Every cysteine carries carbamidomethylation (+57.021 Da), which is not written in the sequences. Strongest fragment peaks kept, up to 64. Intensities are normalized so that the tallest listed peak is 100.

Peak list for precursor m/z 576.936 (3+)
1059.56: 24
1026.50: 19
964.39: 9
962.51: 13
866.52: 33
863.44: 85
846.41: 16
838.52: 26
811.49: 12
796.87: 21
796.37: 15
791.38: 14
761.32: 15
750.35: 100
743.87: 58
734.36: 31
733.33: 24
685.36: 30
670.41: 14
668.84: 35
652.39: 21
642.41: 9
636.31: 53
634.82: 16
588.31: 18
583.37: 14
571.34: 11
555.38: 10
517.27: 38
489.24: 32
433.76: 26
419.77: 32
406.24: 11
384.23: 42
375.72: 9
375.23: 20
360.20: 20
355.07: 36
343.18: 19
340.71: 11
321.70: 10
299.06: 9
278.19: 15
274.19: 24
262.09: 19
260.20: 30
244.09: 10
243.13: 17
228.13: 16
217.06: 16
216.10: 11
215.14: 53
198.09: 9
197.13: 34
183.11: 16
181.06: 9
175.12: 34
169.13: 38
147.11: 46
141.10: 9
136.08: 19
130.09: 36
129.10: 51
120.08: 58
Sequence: M(+15.99)NMYREEEQEIIK (0.90)
Modified residues: oxidation on M1; Calculated monoisotopic mass: 1727.7859 Da; Intensity explained: 18%; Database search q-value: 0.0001; Observed mass: 1727.786 Da; Order not fixed by the main ion series: Y4-I11
Fragment annotation: y_1-H2O (129.10), y_1-NH3 (130.09), imm Y (136.08), y_1 (147.11), b_2-CH4SO (198.09), y_2 (260.20), b_2 (262.09), y_10²⁺ (668.84), y_11²⁺ (734.36), y_12²⁺ (791.38)
Further peaks fit a co-eluting peptide: KRAQVSPVLNFENAR [z=3] - y_1 (175.12), y_3 (360.20), y_4 (489.24), b_5 (583.37), y_5 (636.31), y_6 (750.35), y_7 (863.44), b_8 (866.52), y_8 (962.51), y_9 (1059.56)

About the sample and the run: Origin (species): Moorella thermoacetica ATCC 39073. Experimental condition: strain: ATCC 39073; material: spores; treatment: sporulation at 55 °C; medium: meat liver agar; extract: total spore protein extract. Proteolysis: trypsin. Instrument: Exactive Plus; fragmentation: HCD.